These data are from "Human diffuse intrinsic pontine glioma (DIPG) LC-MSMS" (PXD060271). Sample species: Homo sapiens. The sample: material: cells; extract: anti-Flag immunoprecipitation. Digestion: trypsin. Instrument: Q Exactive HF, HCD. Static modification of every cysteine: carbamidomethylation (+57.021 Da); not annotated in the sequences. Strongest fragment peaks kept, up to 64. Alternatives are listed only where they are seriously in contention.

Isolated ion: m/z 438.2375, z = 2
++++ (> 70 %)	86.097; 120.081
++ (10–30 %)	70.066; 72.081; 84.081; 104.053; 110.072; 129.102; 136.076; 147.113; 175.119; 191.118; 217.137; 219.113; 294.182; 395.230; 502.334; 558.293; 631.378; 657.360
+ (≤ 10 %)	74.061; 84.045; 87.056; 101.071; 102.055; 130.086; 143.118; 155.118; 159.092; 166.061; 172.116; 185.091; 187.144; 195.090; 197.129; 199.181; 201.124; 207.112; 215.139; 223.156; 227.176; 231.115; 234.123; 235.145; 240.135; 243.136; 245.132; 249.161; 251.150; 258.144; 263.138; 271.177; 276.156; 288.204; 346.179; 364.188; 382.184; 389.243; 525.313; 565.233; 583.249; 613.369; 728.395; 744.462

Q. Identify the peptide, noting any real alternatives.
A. FAVYTFK 0.99

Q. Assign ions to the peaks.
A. 72.081 [V immonium], 74.061 [T immonium], 84.081 [K-NH3 immonium], 120.081 [F immonium], 129.102 [y1-H2O], 130.086 [y1-NH3], 136.076 [Y immonium], 147.113 [y1], 191.118 [a2], 219.113 [b2], 235.145 [int(VY-CO)], 263.138 [int(VY)], 294.182 [y2], 346.179 [int(VYT-H2O)], 364.188 [int(VYT)], 395.230 [y3], 558.293 [y4], 657.360 [y5], 728.395 [y6]

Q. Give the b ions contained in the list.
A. b2.

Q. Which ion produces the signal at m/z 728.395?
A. Ion: y6. m/z: 728.395. Corresponds to the last 6 residues (AVYTFK), charge 1+.